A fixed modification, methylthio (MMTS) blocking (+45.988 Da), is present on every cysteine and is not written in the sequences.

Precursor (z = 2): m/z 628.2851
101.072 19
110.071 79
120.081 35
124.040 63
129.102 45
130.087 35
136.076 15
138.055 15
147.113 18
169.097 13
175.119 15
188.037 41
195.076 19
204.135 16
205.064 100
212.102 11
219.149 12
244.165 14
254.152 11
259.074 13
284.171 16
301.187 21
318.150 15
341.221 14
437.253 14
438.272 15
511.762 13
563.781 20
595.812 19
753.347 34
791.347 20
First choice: GM[+15.9949]IFVCSATHK (0.99)
Theoretical neutral mass: 1254.5559 Da
Mass error: -0.2 ppm
Matched intensity: 47%
Bond coverage: 5 of 10
Source protein: Splicing factor 3B subunit 3 (SF3B3, Q15393)
Neutral mass: 1254.556 Da
Residues whose order the peaks leave open: G1-M2, V5-T9
Fragment annotation:
110.071	H immonium
120.081	F immonium
129.102	y1-H2O
130.087	y1-NH3
147.113	y1
205.064	b2
254.152	b3-CH4SO
284.171	y2
318.150	b3
791.347	y7

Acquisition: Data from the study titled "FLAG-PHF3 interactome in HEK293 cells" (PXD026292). organism=Homo sapiens. Sample details: strain: HEK293T; material: cells (anti-FLAG immunoprecipitate); treatment: empty vector control; time: 48 h after transfection; extract: glycine eluate, trypsin digest. The proteins underwent trypsin digestion. Fragmentation: HCD; instrument: Q Exactive.